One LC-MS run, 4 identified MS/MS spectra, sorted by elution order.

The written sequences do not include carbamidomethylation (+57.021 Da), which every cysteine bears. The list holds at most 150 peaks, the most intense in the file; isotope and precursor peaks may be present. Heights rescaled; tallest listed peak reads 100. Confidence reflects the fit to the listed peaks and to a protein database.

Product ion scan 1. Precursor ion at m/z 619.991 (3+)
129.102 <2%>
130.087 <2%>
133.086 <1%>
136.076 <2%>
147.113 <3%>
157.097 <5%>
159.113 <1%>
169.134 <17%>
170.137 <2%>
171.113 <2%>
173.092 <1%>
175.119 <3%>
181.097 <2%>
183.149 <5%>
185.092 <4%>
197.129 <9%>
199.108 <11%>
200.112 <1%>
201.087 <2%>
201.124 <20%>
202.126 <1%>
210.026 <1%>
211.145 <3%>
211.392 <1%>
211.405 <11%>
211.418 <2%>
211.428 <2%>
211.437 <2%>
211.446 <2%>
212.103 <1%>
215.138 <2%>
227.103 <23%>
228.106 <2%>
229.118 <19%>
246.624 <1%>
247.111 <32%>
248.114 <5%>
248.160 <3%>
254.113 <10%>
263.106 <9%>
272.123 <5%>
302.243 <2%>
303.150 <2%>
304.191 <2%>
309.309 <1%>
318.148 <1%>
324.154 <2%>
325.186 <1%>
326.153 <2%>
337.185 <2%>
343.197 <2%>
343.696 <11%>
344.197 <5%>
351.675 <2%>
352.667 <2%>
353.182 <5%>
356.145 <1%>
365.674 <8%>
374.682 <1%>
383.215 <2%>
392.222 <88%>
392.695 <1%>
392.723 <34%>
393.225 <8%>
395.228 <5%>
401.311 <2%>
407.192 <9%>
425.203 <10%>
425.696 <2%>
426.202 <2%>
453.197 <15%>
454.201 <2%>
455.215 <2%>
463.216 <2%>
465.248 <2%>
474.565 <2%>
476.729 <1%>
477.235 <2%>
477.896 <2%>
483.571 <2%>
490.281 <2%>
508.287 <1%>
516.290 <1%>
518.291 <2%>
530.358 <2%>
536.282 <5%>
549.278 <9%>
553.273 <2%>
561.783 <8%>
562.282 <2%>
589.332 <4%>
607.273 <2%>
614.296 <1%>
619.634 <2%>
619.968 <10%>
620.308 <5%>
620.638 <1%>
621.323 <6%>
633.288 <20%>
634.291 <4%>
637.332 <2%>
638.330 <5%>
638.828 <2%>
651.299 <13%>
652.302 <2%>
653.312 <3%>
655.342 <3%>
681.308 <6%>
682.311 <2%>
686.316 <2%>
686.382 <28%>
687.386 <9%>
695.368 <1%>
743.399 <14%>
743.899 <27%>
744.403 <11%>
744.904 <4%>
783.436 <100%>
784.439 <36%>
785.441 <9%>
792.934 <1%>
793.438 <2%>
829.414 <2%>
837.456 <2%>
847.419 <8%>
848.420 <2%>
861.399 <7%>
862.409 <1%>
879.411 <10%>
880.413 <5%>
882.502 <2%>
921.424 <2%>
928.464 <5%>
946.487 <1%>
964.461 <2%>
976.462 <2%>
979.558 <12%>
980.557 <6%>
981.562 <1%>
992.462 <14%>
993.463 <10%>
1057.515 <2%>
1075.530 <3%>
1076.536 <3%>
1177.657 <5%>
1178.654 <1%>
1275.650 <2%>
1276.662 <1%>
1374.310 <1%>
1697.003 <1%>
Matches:
#1 VEPEPEPTPVPPAAQATK 99%
Chemical formula: C83H132N20O28
Theoretical neutral mass: 1856.9520 Da
Protein match: DNA ligase (lig, P73196)
Organism: Synechocystis sp.
Matched peaks: y1 (147.113) | y2 (248.160) | y5 (518.291) | y6 (589.332) | y7 (686.382) | y7^2 (343.696) | y8 (783.436) | y8^2 (392.222) | y9 (882.502) | y10 (979.558) | y10^2 (490.281) | y12 (1177.657) | b2 (229.118) | b4 (455.215) | b6 (681.308) | b8 (879.411) | b9 (976.462) | b10 (1075.530) | y1-H2O (129.102) | y1-NH3 (130.087) | y8-H2O^2 (383.215) | b8-H2O (861.399) | b10-H2O (1057.515) | a2 (201.124) | a6 (653.312) | internal PV-CO (169.134) | internal PT-CO (171.113) | internal AT (173.092) | internal PT-H2O (181.097) | internal PV (197.129) | internal PT (199.108) | internal EP (227.103) | internal PEP (324.154) | internal PPAA (337.185) | internal EPE (356.145) | internal PTPV (395.228) | internal PEPT (425.203) | internal EPEP (453.197) | internal PPAAQ (465.248) | internal PPAAQA (536.282) | internal PEPTPV (621.323) | internal PEPEPT (651.299) | internal PV-CO 13C (170.137) | internal PT 13C (200.112) | a2 13C (202.126) | internal EP 13C (228.106) | y7^2 13C (344.197) | y8^2 13C (392.723) | y8^2 13C2 (393.225) | internal EPEP 13C (454.201) | internal PEPEPT 13C (652.302) | b6 13C (682.311) | y7 13C (687.386) | y8 13C (784.439) | y8 13C2 (785.441) | b8-H2O 13C (862.409) | b8 13C (880.413) | y10 13C (980.557) | y10 13C2 (981.562) | b10 13C (1076.536) | y12 13C (1178.654)

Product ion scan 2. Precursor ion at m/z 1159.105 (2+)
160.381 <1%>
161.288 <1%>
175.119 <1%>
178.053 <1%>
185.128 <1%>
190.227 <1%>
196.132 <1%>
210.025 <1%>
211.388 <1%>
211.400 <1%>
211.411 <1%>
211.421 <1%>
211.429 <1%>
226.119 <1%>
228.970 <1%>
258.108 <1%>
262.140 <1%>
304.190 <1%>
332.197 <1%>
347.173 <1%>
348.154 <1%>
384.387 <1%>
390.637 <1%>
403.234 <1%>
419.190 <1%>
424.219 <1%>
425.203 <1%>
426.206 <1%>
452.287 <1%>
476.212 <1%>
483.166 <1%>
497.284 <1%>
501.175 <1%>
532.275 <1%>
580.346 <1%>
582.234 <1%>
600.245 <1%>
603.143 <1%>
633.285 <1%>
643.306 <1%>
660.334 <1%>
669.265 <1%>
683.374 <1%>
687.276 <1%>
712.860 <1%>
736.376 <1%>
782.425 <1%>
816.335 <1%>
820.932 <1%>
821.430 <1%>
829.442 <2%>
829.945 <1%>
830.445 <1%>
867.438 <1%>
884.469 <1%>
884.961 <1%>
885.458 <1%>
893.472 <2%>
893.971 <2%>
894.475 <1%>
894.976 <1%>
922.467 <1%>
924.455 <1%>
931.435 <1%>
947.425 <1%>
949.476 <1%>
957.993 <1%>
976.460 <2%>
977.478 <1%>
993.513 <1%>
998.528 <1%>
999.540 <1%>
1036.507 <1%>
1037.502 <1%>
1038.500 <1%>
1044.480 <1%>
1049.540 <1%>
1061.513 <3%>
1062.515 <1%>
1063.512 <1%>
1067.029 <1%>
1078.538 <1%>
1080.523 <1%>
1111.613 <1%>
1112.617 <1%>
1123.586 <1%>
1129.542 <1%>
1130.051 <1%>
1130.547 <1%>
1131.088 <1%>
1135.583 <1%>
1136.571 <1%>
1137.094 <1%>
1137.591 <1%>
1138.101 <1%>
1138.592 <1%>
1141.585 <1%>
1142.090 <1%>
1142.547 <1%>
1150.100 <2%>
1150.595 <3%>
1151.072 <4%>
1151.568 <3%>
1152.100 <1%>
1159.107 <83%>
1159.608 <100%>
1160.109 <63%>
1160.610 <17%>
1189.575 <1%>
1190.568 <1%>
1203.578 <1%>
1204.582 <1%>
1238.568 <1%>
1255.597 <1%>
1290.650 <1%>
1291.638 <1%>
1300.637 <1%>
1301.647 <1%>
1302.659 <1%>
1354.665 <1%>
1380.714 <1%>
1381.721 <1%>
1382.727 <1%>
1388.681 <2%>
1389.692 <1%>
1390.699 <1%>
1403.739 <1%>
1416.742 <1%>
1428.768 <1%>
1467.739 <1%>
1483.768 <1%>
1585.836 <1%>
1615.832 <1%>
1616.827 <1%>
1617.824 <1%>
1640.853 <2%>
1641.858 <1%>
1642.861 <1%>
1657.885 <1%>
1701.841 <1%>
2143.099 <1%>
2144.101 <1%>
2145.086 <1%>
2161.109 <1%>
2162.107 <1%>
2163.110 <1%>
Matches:
#1 ALFAEQPQLIQPGGNAYTSRR 99%
Chemical formula: C102H161N31O31
Theoretical neutral mass: 2316.1975 Da
Protein match: C-phycocyanin beta subunit (cpcB, Q54714)
Organism: Synechocystis sp.
Matched peaks: y1 (175.119) | y7 (867.438) | y8 (924.455) | y10 (1078.538) | y15 (1657.885) | y15^2 (829.442) | y16^2 (893.472) | y17^2 (957.993) | y18^2 (993.513) | y20^2 (1123.586) | b2 (185.128) | b3 (332.197) | b4 (403.234) | b5 (532.275) | b6 (660.334) | b9 (998.528) | b10 (1111.613) | b20 (2143.099) | y6-NH3 (736.376) | y10-NH3 (1061.513) | y11-NH3 (1189.575) | y12-NH3 (1302.659) | y15-NH3 (1640.853) | y15-NH3^2 (820.932) | y16-H2O^2 (884.469) | y16-NH3^2 (884.961) | y17-NH3^2 (949.476) | b6-NH3 (643.306) | parent-H2O^2 (1150.100) | parent-NH3^2 (1150.595) | parent^2 (1159.107) | internal QP (226.119) | internal EQ (258.108) | internal FAE (348.154) | internal PQLI (452.287) | internal FAEQ (476.212) | internal PQLIQ (580.346) | y15-NH3^2 13C (821.430) | y15^2 13C (829.945) | y15^2 13C2 (830.445) | y16-NH3^2 13C (885.458) | y16^2 13C (893.971) | y16^2 13C2 (894.475) | y16^2 13C3 (894.976) | b9 13C (999.540) | y10-NH3 13C (1062.515) | y10-NH3 13C2 (1063.512) | b10 13C (1112.617) | parent^2 13C (1159.608) | parent^2 13C2 (1160.109) | parent^2 13C3 (1160.610) | y11-NH3 13C (1190.568) | y15-NH3 13C (1641.858) | y15-NH3 13C2 (1642.861) | b20 13C (2144.101) | b20 13C2 (2145.086)

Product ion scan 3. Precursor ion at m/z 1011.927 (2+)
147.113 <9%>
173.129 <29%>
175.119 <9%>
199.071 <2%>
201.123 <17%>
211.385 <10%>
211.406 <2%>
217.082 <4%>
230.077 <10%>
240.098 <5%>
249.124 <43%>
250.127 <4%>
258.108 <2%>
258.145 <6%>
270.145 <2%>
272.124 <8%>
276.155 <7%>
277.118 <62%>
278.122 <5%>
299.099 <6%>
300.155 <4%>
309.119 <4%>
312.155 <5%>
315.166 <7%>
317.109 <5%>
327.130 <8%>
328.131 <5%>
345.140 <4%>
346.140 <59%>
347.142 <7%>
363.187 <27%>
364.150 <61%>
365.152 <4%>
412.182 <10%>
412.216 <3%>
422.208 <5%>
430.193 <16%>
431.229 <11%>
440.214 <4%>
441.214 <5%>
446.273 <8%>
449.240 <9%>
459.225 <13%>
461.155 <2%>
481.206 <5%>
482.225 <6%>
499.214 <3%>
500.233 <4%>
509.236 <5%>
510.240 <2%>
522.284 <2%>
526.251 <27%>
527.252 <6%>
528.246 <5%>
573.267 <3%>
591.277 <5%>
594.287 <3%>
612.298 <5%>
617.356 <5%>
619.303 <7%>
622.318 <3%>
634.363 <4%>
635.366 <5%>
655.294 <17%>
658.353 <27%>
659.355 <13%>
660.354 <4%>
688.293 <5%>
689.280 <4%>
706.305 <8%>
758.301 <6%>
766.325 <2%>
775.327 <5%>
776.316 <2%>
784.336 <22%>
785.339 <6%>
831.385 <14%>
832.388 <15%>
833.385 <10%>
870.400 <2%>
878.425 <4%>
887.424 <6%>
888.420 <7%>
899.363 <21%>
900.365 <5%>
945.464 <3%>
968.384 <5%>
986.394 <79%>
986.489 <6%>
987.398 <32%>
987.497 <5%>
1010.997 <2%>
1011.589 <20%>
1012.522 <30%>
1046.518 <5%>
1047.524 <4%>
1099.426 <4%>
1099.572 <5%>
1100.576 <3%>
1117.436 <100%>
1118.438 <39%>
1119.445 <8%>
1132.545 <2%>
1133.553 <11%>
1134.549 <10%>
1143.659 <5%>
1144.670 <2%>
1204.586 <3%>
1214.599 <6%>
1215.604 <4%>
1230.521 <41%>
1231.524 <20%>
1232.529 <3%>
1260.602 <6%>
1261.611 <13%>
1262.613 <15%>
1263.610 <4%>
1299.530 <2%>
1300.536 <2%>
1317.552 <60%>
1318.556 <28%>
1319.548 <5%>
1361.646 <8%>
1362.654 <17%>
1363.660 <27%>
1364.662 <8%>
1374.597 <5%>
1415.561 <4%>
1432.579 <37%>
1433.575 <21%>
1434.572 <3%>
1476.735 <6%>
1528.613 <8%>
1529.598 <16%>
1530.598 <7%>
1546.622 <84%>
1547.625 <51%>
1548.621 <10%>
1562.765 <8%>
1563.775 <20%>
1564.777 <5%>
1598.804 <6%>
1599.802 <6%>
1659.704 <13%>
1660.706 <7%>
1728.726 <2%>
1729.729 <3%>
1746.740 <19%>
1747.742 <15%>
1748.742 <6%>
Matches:
#1 FESINDSLMSDEEYSEK 99%
Chemical formula: C85H127N19O36S
Theoretical neutral mass: 2021.8412 Da
Protein match: Slr0727 protein (slr0727, P72671)
Organism: Synechocystis sp.
Matched peaks: y1 (147.113) | y2 (276.155) | y3 (363.187) | y4 (526.251) | y5 (655.294) | y6 (784.336) | y7 (899.363) | y8 (986.394) | y9 (1117.436) | y10 (1230.521) | y11 (1317.552) | y12 (1432.579) | y13 (1546.622) | y14 (1659.704) | y15 (1746.740) | b2 (277.118) | b3 (364.150) | b5 (591.277) | b6 (706.305) | y2-H2O (258.145) | y6-H2O (766.325) | y8-H2O (968.384) | y9-H2O (1099.426) | y11-H2O (1299.530) | y11-NH3 (1300.536) | y12-NH3 (1415.561) | y13-H2O (1528.613) | y13-NH3 (1529.598) | y15-H2O (1728.726) | b3-H2O (346.140) | b4-H2O (459.225) | b5-H2O (573.267) | b6-H2O (688.293) | b6-NH3 (689.280) | b7-H2O (775.327) | b7-NH3 (776.316) | a2 (249.124) | internal SI-CO (173.129) | internal ES-H2O (199.071) | internal SI (201.123) | internal ES (217.082) | internal ND (230.077) | internal NDS-H2O (299.099) | internal SIN (315.166) | internal NDS (317.109) | internal SIND (430.193) | internal SDEE (461.155) | a2 13C (250.127) | b2 13C (278.122) | b3-H2O 13C (347.142) | b3 13C (365.152) | y4 13C (527.252) | y6 13C (785.339) | y7 13C (900.365) | y8 13C (987.398) | y9 13C (1118.438) | y9 13C2 (1119.445) | y10 13C (1231.524) | y10 13C2 (1232.529) | y11 13C (1318.556) | y11 13C2 (1319.548) | y12 13C (1433.575) | y12 13C2 (1434.572) | y13-NH3 13C (1530.598) | y13 13C (1547.625) | y13 13C2 (1548.621) | y14 13C (1660.706) | y15-H2O 13C (1729.729) | y15 13C (1747.742) | y15 13C2 (1748.742)

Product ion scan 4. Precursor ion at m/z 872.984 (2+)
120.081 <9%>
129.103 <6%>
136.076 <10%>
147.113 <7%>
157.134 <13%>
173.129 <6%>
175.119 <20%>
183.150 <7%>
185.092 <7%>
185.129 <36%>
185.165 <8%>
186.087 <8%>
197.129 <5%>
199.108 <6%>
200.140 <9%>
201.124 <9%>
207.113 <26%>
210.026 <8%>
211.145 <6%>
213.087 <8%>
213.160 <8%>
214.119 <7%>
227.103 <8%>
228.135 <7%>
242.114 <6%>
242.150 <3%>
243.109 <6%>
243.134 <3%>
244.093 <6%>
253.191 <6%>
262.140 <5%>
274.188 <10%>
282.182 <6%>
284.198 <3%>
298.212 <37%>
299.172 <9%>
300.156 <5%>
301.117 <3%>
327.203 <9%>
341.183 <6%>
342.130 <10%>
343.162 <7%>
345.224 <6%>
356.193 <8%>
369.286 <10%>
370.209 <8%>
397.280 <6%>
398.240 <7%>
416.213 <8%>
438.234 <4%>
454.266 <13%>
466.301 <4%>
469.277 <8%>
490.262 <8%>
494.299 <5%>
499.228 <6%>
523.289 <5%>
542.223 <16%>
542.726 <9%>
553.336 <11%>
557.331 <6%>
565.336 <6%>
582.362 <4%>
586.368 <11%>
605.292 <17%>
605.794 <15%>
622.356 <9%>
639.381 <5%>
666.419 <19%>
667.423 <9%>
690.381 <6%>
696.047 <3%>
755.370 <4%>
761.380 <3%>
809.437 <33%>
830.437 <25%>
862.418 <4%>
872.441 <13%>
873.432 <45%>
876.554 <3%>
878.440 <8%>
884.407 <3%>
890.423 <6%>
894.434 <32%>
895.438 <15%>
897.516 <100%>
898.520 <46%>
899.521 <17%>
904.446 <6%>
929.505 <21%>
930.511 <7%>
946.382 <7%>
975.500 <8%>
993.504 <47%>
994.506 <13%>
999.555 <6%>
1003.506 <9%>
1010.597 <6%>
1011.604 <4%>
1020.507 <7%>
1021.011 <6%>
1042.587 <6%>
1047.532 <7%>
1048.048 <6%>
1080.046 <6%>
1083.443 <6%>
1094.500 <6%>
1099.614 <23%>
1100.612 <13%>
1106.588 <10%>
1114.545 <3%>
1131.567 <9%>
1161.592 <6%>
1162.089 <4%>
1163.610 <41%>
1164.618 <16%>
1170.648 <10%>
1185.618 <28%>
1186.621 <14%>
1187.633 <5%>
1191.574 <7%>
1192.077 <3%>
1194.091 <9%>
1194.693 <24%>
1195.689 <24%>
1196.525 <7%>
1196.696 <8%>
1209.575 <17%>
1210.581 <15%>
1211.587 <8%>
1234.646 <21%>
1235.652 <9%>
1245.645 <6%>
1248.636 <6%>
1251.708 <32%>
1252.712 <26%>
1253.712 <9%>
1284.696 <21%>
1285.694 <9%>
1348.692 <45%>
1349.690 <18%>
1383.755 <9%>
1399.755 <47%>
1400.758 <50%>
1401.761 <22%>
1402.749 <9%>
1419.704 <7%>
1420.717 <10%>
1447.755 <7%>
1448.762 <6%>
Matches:
#1 IALVNAGIVGM[Oxidation]TVSEVR 99%
Chemical formula: C75H133N21O24S
Theoretical neutral mass: 1743.9553 Da
Protein match: Nitrogen regulatory protein P-II (glnB, Q55247)
Organism: Synechocystis sp.
Matched peaks: y1 (175.119) | y2 (274.188) | y4 (490.262) | y6 (690.381) | y8 (894.434) | y9 (993.504) | y10 (1106.588) | y11 (1163.610) | y12 (1234.646) | y13 (1348.692) | y14 (1447.755) | b2 (185.129) | b3 (298.212) | b4 (397.280) | b6 (582.362) | b7 (639.381) | y8-CH4SO (830.437) | y9-CH4SO (929.505) | y9-H2O (975.500) | y10-CH4SO (1042.587) | y11-CH4SO (1099.614) | y12-CH4SO (1170.648) | y13-CH4SO (1284.696) | y14-CH4SO (1383.755) | b5-NH3 (494.299) | b6-NH3 (565.336) | b7-NH3 (622.356) | a2 (157.134) | a4 (369.286) | internal AGI (242.150) | internal NAG (243.109) | internal ALV (284.198) | internal LVN (327.203) | internal NAGI (356.193) | internal ALVN (398.240) | y8 13C (895.438) | y9-CH4SO 13C (930.511) | y9 13C (994.506) | y11-CH4SO 13C (1100.612) | y11 13C (1164.618) | y12 13C (1235.652) | y13-CH4SO 13C (1285.694) | y13 13C (1349.690) | y14 13C (1448.762)

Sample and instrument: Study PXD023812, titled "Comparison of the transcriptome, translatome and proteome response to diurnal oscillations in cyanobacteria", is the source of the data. Organism: Synechocystis sp. PCC 6803 substr. GT-I. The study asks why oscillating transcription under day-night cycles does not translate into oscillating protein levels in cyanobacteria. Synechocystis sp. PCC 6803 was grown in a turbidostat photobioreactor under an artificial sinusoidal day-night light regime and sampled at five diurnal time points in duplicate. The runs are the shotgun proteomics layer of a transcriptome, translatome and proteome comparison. Sample details: strain: PCC 6803 substrain GT-I; material: cells; medium: BG-11; setting: turbidostat photobioreactor, artificial day-night light regime, 7% CO2. Proteins were digested with trypsin. Fragmentation was carried out by HCD, with Q Exactive HF as the instrument.